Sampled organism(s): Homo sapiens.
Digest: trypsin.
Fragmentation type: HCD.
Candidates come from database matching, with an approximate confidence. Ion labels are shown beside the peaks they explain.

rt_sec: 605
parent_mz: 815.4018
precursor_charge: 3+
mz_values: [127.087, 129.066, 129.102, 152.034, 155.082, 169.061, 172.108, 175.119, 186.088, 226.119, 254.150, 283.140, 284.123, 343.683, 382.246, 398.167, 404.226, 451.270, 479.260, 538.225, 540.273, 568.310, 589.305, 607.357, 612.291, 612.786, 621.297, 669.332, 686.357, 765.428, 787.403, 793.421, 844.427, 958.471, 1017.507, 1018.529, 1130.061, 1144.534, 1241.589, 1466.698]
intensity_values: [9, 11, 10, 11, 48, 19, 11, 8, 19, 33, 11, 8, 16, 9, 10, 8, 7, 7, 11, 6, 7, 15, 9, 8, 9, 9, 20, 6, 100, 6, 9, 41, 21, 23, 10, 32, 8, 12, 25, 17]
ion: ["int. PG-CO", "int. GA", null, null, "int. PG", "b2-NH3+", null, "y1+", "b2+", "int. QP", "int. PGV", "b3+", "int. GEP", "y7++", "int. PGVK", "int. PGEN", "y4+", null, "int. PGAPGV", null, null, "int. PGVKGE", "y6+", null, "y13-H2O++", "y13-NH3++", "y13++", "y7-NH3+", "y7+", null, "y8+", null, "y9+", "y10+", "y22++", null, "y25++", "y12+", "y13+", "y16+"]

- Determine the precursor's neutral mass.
  That works out to 2443.184 Da: (m/z − 1.00728) × 3.

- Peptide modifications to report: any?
  No modifications to list.

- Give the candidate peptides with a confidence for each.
  GQPGAPGVKGEPGAPGENGTPGQTGAR
Estimated confidence: 99%

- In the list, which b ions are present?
  b2 and b3.